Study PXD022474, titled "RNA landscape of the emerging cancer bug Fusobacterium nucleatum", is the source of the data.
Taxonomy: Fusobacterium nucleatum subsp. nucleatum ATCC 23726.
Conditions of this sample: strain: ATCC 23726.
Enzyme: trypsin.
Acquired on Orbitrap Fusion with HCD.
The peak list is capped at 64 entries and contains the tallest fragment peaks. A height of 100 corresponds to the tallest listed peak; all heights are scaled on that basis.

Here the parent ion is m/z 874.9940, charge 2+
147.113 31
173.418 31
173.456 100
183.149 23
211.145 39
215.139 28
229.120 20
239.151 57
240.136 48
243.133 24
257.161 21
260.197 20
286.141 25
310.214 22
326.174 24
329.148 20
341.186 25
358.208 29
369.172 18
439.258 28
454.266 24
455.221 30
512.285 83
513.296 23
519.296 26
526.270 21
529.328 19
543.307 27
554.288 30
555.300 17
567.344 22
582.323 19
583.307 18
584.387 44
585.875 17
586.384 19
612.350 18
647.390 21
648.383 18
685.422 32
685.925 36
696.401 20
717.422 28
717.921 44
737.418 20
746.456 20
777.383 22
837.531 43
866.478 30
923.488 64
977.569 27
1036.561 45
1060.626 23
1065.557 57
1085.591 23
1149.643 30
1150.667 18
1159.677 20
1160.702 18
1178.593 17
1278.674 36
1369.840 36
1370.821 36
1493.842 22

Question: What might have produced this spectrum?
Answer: QKTIEIIGEYSNILK (99%)

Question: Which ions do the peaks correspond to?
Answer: y(1) +K = 147.113, y(2) +L = 260.197, y(6) = 737.418, y(7) +E = 866.478, y(8) +G = 923.488, y(9) +I = 1036.561, y(10) +I = 1149.643, y(11) +E = 1278.674, y(12)^2 +I = 696.401, b(2) +QK = 257.161, b(3) +T = 358.208, b(2)-H2O = 239.151, b(2)-NH3 = 240.136, b(3)-NH3 = 341.186, b(4)-NH3 = 454.266, b(5)-H2O = 582.323, b(5)-NH3 = 583.307

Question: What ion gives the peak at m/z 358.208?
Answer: m/z 358.208 is identified as b(3), representing the first 3 residues (QKT), charge 1+.

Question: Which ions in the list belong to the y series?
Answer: y1, y2, y6, y7, y8, y9, y10, y11 and y12.